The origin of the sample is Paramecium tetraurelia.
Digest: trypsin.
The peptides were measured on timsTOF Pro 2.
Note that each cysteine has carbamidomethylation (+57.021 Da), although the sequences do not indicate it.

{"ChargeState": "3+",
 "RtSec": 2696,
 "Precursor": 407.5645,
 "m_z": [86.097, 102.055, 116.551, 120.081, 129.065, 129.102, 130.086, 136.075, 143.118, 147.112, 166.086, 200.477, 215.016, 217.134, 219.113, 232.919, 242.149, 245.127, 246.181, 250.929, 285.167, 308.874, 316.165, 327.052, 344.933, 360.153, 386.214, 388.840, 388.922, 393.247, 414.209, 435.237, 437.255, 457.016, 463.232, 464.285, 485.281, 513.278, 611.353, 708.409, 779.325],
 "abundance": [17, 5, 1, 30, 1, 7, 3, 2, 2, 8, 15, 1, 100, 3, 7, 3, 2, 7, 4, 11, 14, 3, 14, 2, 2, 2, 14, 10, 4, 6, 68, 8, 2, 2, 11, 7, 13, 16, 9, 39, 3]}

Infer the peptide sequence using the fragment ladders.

A precursor at m/z 407.5645 with charge 3+ means a neutral mass of 1219.672 Da.

Series: y; read from: C-terminus; start: water plus a proton (19.018):
y1 147.112: +128.094 = K
y2 246.181: +99.069 = V
y3 393.247: +147.066 = F
y4 464.285: +71.038 = A
y5 611.353: +147.068 = F
y6 708.409: +97.056 = P
Between the last y ion and the whole peptide (MH+): 512.27 = residues left unassigned

b ladder, starting at 1.007 for a proton, read from the N-terminus:
b2 285.167: +284.160 = a gap (could be Q + R, in either order)
b3 414.209: +129.042 = E
b4 513.278: +99.069 = V

Combined: [284.160 Da]EVPFAFVK. These steps give only the mass of each gap.

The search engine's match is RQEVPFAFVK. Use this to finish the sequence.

284.160 Da is RQ, whose residues add up to 284.160.
Total: 1219.671 Da calculated, 1219.672 Da from the precursor.

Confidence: 99%
Identified fragments: immonium E (102.055) | immonium F (120.081) | y1-H2O (129.102) | y1-NH3 (130.086) | y1 (147.112) | int. PF-CO (217.134) | int. FA (219.113) | int. PF (245.127) | y2 (246.181) | b2 (285.167) | int. PFA (316.165) | a3 (386.214) | y3 (393.247) | b3 (414.209) | int. PFAF (463.232) | y4 (464.285) | a4 (485.281) | b4 (513.278) | y5 (611.353) | y6 (708.409)